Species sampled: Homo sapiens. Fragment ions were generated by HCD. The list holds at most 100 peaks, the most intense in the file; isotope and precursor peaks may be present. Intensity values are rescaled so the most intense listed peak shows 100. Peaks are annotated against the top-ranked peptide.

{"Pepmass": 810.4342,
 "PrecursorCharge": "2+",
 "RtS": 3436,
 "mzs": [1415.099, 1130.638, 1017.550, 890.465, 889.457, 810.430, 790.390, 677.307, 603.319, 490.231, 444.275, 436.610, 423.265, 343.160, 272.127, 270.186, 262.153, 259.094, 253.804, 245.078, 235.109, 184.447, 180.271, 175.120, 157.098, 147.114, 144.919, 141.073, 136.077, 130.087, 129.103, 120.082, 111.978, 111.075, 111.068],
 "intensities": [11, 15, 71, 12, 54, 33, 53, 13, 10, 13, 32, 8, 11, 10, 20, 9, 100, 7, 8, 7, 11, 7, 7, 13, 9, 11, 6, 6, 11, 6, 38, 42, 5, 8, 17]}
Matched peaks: 175.120 is y1, 262.153 is y2, 677.307 is y5, 790.390 is y6, 889.457 is y7, 1017.550 is y8, 1130.638 is y9, 157.098 is b2, 272.127 is b3, 490.231 is b5, 603.319 is b6, 129.103 is a2, 120.082 is imm(F), 890.465 is y7 iso1
Suggested sequence: GVDFALKVLNWDSR
Estimated confidence: 99%
Not ruled out: none in contention
Precursor mass error: +4.4 ppm
Cleavages seen: 9 of 13
Source protein: Ras-related protein Rab-32 (RAB32, Q13637)
Order taken from the database: G1-V2, F4-A5, N10-D12